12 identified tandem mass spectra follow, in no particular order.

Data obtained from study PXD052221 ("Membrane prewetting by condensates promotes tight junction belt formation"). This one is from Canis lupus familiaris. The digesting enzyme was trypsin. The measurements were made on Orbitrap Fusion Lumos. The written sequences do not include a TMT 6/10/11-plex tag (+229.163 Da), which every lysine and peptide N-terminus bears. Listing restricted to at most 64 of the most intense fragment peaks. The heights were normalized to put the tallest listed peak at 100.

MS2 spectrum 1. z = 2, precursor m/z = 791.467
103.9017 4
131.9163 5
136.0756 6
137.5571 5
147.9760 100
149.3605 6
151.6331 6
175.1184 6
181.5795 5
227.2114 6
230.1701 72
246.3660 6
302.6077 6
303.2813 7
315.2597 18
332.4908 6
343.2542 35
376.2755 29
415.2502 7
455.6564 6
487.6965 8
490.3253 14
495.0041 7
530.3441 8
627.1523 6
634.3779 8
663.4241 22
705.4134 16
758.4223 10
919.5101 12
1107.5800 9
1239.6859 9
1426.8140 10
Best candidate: LFSGAVDSTVK
Confidence: firm, 99%
PTMs: only the fixed ones
Elemental formula: C66[13C]8H122N14[15N]2O21
Calculated monoisotopic mass: 1580.9180 Da
From protein: TNF receptor associated factor 7 (TRAF7, A0A8C0PP79)
Species: Canis lupus
Precursor neutral mass: 1580.919 Da
Peak identities:
376.2755,y1
663.4241,y4
1239.6859,y10
343.2542,b1
490.3253,b2
634.3779,b4
705.4134,b5
919.5101,b7
1107.5800,b9
315.2597,a1
230.1701,intact tag

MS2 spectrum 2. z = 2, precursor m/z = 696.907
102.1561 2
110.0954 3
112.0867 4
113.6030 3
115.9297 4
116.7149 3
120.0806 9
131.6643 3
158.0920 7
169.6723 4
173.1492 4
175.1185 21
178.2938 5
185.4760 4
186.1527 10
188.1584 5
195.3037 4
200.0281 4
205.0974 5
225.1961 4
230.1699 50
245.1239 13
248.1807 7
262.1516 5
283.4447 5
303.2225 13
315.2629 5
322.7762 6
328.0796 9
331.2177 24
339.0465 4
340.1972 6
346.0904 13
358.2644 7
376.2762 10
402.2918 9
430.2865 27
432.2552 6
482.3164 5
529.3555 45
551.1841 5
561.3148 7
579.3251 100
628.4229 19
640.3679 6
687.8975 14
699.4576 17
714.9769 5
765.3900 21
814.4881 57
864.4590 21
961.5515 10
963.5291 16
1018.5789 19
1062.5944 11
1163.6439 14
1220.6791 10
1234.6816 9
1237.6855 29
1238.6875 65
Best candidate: TVVVADFGLSR
Confidence: firm, 99%
PTMs: only the fixed ones
Elemental formula: C60[13C]4H106N15[15N]O18
Calculated monoisotopic mass: 1391.7976 Da
From protein: LIM domain kinase 2 (LIMK2, A0A8I3PJN3)
Species: Canis lupus
Precursor neutral mass: 1391.799 Da
Peak identities:
175.1185,y1
262.1516,y2
432.2552,y4
579.3251,y5
765.3900,y7
864.4590,y8
963.5291,y9
1062.5944,y10
331.2177,b1
430.2865,b2
529.3555,b3
628.4229,b4
699.4576,b5
814.4881,b6
961.5515,b7
1018.5789,b8
158.0920,y1-NH3
245.1239,y2-NH3
561.3148,y5-H2O
303.2225,a1
402.2918,a2
687.8975,precursor-H2O²⁺
205.0974,int. FG
112.0867,imm R-NH3
120.0806,imm F
230.1699,intact tag

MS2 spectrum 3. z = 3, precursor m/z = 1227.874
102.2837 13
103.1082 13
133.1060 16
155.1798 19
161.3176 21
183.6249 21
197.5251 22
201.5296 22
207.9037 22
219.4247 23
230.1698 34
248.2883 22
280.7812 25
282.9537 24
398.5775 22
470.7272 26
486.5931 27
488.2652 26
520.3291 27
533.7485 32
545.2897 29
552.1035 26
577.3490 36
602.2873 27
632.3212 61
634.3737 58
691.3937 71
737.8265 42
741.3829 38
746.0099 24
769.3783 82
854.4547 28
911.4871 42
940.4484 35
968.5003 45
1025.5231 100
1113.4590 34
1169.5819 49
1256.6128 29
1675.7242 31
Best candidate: GGSGGSHGGGSGFGGESGGSYGGGEEASGSGGGYGGGSGK
Confidence: good, 90%
PTMs: only the fixed ones
Elemental formula: C143[13C]8H223N45[15N]2O61
Calculated monoisotopic mass: 3680.6002 Da
From protein: Keratin, type I cytoskeletal 9 (KRT9, P35527)
Species: Homo sapiens
Precursor neutral mass: 3680.600 Da
Peak identities:
520.3291,y3
577.3490,y4
634.3737,y5
691.3937,y6
854.4547,y7
911.4871,y8
968.5003,y9
1025.5231,y10
1169.5819,y12
1256.6128,y13
488.2652,b4
545.2897,b5
632.3212,b6
769.3783,b7
940.4484,b10
470.7272,b10²⁺
737.8265,b16²⁺
1675.7242,b19
1113.4590,b25²⁺
533.7485,b12-H2O²⁺
741.3829,a7
230.1698,intact tag

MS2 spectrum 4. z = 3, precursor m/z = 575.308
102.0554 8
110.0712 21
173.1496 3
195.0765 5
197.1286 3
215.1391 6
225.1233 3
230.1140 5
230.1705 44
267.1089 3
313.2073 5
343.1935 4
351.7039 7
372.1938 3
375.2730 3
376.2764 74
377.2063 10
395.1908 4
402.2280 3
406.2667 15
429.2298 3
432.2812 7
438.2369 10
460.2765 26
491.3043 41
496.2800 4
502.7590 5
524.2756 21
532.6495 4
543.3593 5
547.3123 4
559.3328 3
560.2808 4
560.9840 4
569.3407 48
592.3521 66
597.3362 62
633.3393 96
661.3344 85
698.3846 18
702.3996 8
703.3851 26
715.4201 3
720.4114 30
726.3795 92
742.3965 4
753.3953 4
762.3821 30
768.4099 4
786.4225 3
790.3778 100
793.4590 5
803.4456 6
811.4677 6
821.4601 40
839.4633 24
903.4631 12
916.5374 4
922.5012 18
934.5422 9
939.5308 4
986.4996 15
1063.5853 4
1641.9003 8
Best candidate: M(ox)FHELTQTDK
Confidence: firm, 99%
PTMs: oxidation on M1
Elemental formula: C70[13C]8H124N16[15N]2O23S
Calculated monoisotopic mass: 1722.9017 Da
From protein: C-1-tetrahydrofolate synthase, cytoplasmic (MTHFD1, A0A8C0QKM5)
Species: Canis lupus
Precursor neutral mass: 1722.902 Da
Peak identities:
376.2764,y1
491.3043,y2
592.3521,y3
720.4114,y4
821.4601,y5
934.5422,y6
1063.5853,y7
377.2063,b1
524.2756,b2
661.3344,b3
790.3778,b4
903.4631,b5
502.7590,b6²⁺
702.3996,y4-H2O
703.3851,y4-NH3
351.7039,y4-H2O²⁺
803.4456,y5-H2O
402.2280,y5-H2O²⁺
916.5374,y6-H2O
460.2765,b2-CH4SO
597.3362,b3-CH4SO
726.3795,b4-CH4SO
839.4633,b5-CH4SO
986.4996,b6-H2O
496.2800,a2
633.3393,a3
762.3821,a4
197.1286,int. LT-H2O
215.1391,int. LT
230.1140,int. TQ
267.1089,int. HE
102.0554,imm E
110.0712,imm H
230.1705,intact tag

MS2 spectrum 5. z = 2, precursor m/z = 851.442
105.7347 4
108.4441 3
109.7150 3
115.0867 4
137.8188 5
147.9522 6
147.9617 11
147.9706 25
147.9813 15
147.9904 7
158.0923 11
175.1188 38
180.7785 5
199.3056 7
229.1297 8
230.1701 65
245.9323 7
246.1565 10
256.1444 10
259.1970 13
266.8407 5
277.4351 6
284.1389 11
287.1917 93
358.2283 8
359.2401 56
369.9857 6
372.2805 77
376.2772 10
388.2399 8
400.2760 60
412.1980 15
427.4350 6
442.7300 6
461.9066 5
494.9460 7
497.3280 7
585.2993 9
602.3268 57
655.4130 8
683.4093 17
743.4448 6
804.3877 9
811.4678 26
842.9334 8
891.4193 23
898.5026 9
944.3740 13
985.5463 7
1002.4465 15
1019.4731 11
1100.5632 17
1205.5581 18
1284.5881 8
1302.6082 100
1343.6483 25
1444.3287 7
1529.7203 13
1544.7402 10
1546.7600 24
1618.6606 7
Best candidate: GLPWQSSDQDIAR
Confidence: firm, 99%
PTMs: only the fixed ones
Elemental formula: C71[13C]4H117N20[15N]O24
Calculated monoisotopic mass: 1700.8685 Da
From protein: Epithelial splicing regulatory protein 1 (ESRP1, A0A8C0RRD7)
Species: Canis lupus
Precursor neutral mass: 1700.869 Da
Peak identities:
175.1188,y1
246.1565,y2
359.2401,y3
602.3268,y5
804.3877,y7
891.4193,y8
1019.4731,y9
1205.5581,y10
1302.6082,y11
287.1917,b1
400.2760,b2
497.3280,b3
683.4093,b4
811.4678,b5
898.5026,b6
1100.5632,b8
1343.6483,b10
158.0923,y1-NH3
229.1297,y2-NH3
585.2993,y5-NH3
1002.4465,y9-NH3
1284.5881,y11-H2O
259.1970,a1
372.2805,a2
655.4130,a4
842.9334,precursor-NH3²⁺
256.1444,int. PW-CO
284.1389,int. PW
412.1980,int. PWQ
230.1701,intact tag

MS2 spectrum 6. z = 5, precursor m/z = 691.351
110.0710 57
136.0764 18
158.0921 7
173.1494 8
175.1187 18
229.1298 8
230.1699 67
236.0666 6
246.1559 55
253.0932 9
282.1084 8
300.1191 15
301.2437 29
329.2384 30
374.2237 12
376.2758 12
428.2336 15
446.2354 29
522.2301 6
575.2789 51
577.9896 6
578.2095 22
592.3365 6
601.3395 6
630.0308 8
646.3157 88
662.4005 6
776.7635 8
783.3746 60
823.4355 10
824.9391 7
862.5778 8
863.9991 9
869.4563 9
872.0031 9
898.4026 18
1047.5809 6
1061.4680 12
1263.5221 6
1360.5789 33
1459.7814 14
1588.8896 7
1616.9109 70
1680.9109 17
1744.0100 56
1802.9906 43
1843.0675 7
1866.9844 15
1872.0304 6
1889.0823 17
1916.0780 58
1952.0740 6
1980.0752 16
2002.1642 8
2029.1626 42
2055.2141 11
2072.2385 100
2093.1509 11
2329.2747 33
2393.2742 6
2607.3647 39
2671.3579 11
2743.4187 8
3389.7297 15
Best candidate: M(ox)DKEETKDWILPSDYDHAEAEAR
Confidence: firm, 99%
PTMs: oxidation on M1
Elemental formula: C142[13C]12H237N34[15N]3O50S
Calculated monoisotopic mass: 3451.7174 Da
From protein: Calumenin (CALU, A0A8P0P795)
Species: Canis lupus
Precursor neutral mass: 3451.719 Da
Peak identities:
175.1187,y1
246.1559,y2
446.2354,y4
575.2789,y5
646.3157,y6
783.3746,y7
898.4026,y8
1061.4680,y9
1263.5221,y11
1360.5789,y12
1680.9109,b8
1866.9844,b9
1980.0752,b10
2093.1509,b11
158.0921,y1-NH3
229.1298,y2-NH3
522.2301,y9-H2O²⁺
428.2336,b2-CH4SO
1616.9109,b8-CH4SO
1802.9906,b9-CH4SO
1916.0780,b10-CH4SO
2029.1626,b11-CH4SO
2743.4187,b17-CH4SO
1952.0740,a10
282.1084,int. PSD-H2O
300.1191,int. PSD
578.2095,int. PSDYD
110.0710,imm H
136.0764,imm Y
230.1699,intact tag

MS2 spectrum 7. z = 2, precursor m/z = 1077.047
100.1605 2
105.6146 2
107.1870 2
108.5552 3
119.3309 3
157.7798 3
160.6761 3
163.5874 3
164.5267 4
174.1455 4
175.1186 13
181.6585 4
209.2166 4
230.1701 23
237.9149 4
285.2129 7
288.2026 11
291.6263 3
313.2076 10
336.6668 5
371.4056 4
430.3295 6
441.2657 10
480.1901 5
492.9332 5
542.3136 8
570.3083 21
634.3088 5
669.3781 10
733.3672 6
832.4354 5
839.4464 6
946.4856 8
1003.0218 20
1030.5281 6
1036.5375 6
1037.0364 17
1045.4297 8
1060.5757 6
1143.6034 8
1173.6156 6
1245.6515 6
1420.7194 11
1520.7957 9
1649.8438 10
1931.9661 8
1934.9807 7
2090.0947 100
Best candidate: M(ox)QEVYNLNAINNSEIR
Confidence: good, 90%
PTMs: oxidation on M1
Elemental formula: C88[13C]4H150N25[15N]O31S
Calculated monoisotopic mass: 2152.0786 Da
From protein: Leukotriene A(4) hydrolase (LTA4H, A0A8C0P7C5)
Species: Canis lupus
Precursor neutral mass: 2152.079 Da
Peak identities:
175.1186,y1
288.2026,y2
1030.5281,y9
1143.6034,y10
1420.7194,y12
634.3088,b3
733.3672,b4
441.2657,b2-CH4SO
570.3083,b3-CH4SO
669.3781,b4-CH4SO
832.4354,b5-CH4SO
946.4856,b6-CH4SO
1173.6156,b8-CH4SO
230.1701,intact tag

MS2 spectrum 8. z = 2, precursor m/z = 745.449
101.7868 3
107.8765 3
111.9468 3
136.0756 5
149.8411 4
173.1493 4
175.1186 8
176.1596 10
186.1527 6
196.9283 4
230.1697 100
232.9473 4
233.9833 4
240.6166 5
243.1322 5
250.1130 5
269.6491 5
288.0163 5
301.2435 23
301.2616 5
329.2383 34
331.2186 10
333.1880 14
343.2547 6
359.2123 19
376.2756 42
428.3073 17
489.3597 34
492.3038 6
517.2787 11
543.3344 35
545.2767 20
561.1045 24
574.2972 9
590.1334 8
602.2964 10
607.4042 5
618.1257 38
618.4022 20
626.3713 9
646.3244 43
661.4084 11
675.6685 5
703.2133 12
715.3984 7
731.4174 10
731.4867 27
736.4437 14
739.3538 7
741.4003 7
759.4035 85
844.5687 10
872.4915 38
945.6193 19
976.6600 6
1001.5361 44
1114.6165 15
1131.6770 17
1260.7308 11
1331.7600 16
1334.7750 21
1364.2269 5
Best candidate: EGETIIELK
Confidence: firm, 99%
PTMs: only the fixed ones
Elemental formula: C61[13C]8H118N12[15N]2O21
Calculated monoisotopic mass: 1488.8805 Da
Precursor neutral mass: 1488.883 Da
Peak identities:
376.2756,y1
489.3597,y2
618.4022,y3
731.4867,y4
844.5687,y5
945.6193,y6
1131.6770,y8
359.2123,b1
545.2767,b3
646.3244,b4
759.4035,b5
872.4915,b6
1001.5361,b7
1114.6165,b8
741.4003,b5-H2O
331.2186,a1
517.2787,a3
731.4174,a5
736.4437,precursor-H2O²⁺
243.1322,int. IE
230.1697,intact tag

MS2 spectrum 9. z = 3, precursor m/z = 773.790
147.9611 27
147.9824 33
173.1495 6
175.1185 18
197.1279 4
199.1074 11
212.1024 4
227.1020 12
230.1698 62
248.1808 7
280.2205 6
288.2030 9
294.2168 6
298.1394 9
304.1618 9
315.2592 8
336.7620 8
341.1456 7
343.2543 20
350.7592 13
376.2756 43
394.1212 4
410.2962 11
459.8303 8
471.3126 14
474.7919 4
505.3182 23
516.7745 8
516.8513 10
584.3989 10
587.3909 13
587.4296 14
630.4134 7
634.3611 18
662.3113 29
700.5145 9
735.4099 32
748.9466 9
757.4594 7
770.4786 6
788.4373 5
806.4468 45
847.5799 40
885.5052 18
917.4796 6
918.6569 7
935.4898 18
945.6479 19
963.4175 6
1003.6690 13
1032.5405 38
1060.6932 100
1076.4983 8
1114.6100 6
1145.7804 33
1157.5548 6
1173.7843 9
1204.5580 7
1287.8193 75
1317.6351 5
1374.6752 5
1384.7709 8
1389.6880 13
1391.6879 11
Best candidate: KIFVGGLNPEATEEK
Confidence: firm, 99%
PTMs: only the fixed ones
Elemental formula: C97[13C]12H178N21[15N]3O30
Calculated monoisotopic mass: 2318.3454 Da
From protein: Heterogeneous nuclear ribonucleoprotein A/B (HNRNPAB, A0A8C0S7Y3)
Species: Canis lupus
Precursor neutral mass: 2318.348 Da
Peak identities:
376.2756,y1
505.3182,y2
634.3611,y3
735.4099,y4
806.4468,y5
935.4898,y6
1032.5405,y7
516.7745,y7²⁺
587.4296,b1
294.2168,b1²⁺
700.5145,b2
350.7592,b2²⁺
847.5799,b3
1003.6690,b5
1060.6932,b6
1173.7843,b7
587.3909,b7²⁺
1287.8193,b8
757.4594,b10²⁺
788.4373,y5-H2O
917.4796,y6-H2O
748.9466,b10-NH3²⁺
1145.7804,a7
199.1074,int. PE-CO
212.1024,int. NP
227.1020,int. PE
298.1394,int. PEA
341.1456,int. NPE
230.1698,intact tag

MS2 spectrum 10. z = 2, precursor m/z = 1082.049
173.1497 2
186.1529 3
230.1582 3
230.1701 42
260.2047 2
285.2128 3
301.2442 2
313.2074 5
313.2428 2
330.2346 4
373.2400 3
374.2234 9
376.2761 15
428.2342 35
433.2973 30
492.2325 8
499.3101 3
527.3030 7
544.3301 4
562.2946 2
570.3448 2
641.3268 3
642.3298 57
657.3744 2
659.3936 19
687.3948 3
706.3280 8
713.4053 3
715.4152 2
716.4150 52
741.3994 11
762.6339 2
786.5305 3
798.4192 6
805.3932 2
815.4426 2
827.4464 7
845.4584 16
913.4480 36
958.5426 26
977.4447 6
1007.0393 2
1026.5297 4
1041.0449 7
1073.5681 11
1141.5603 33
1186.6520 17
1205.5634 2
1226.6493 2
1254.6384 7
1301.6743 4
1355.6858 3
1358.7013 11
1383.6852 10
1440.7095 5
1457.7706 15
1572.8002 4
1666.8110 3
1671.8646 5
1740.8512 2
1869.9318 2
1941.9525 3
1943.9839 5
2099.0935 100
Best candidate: M(ox)DVDVGDIDIEGPEGK
Confidence: firm, 99%
PTMs: oxidation on M1
Elemental formula: C86[13C]8H153N19[15N]2O34S
Calculated monoisotopic mass: 2162.0819 Da
Precursor neutral mass: 2162.083 Da
Peak identities:
376.2761,y1
433.2973,y2
659.3936,y4
716.4150,y5
845.4584,y6
958.5426,y7
1073.5681,y8
1186.6520,y9
1301.6743,y10
1358.7013,y11
1457.7706,y12
1572.8002,y13
1671.8646,y14
492.2325,b2
706.3280,b4
805.3932,b5
977.4447,b7
1205.5634,b9
544.3301,y3-H2O
827.4464,y6-H2O
428.2342,b2-CH4SO
527.3030,b3-CH4SO
642.3298,b4-CH4SO
741.3994,b5-CH4SO
798.4192,b6-CH4SO
913.4480,b7-CH4SO
1026.5297,b8-CH4SO
1141.5603,b9-CH4SO
1254.6384,b10-CH4SO
1383.6852,b11-CH4SO
1440.7095,b12-CH4SO
1666.8110,b14-CH4SO
230.1701,intact tag

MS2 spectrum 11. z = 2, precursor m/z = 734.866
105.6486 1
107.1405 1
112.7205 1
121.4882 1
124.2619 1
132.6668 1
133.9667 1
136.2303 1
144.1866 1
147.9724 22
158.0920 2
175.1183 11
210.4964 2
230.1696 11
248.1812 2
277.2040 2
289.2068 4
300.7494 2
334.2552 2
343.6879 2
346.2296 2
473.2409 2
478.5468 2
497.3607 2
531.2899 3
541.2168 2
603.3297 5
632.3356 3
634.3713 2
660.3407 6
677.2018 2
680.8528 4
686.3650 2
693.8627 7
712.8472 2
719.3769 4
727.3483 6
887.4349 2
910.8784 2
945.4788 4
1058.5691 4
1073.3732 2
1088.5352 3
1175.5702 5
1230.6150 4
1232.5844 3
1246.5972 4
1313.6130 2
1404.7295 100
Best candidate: SGTQM(ox)STALGDR
Confidence: good, 90%
PTMs: oxidation on M5
Elemental formula: C55[13C]4H102N17[15N]O23S
Calculated monoisotopic mass: 1467.7190 Da
From protein: KIAA1522 (NHSL3, A0A8C0TBS1)
Species: Canis lupus
Precursor neutral mass: 1467.717 Da
Peak identities:
175.1183,y1
531.2899,y5
632.3356,y6
719.3769,y7
603.3297,b4
158.0920,y1-NH3
1088.5352,y11-CH4SO
686.3650,b5-CH4SO
945.4788,b8-CH4SO
1058.5691,b9-CH4SO
1230.6150,b11-CH4SO
289.2068,a1
346.2296,a2
230.1696,intact tag

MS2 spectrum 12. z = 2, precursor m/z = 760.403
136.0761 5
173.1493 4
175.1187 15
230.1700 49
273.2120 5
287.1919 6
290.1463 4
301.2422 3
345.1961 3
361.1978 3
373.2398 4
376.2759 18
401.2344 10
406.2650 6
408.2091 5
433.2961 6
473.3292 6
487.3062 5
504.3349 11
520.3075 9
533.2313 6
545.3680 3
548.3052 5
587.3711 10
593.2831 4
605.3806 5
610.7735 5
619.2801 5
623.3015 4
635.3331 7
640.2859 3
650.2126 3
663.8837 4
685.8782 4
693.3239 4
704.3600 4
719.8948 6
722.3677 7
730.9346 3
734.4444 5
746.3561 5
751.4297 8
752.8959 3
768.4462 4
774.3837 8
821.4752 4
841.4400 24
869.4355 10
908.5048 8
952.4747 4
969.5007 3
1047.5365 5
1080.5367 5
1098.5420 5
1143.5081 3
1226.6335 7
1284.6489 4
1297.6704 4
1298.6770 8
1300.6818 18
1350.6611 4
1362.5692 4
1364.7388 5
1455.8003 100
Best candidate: GNFSSFM(ox)QK
Confidence: firm, 99%
PTMs: oxidation on M7
Elemental formula: C62[13C]8H108N14[15N]2O19S
Calculated monoisotopic mass: 1518.7906 Da
From protein: Glutamine--fructose-6-phosphate aminotransferase [isomerizing] 1 (GFPT1, A0A8C0QGU1)
Species: Canis lupus
Precursor neutral mass: 1518.791 Da
Peak identities:
376.2759,y1
504.3349,y2
287.1919,b1
401.2344,b2
548.3052,b3
635.3331,b4
722.3677,b5
869.4355,b6
487.3062,y2-NH3
587.3711,y3-CH4SO
734.4444,y4-CH4SO
821.4752,y5-CH4SO
908.5048,y6-CH4SO
704.3600,b5-H2O
952.4747,b7-CH4SO
1080.5367,b8-CH4SO
373.2398,a2
520.3075,a3
841.4400,a6
230.1700,intact tag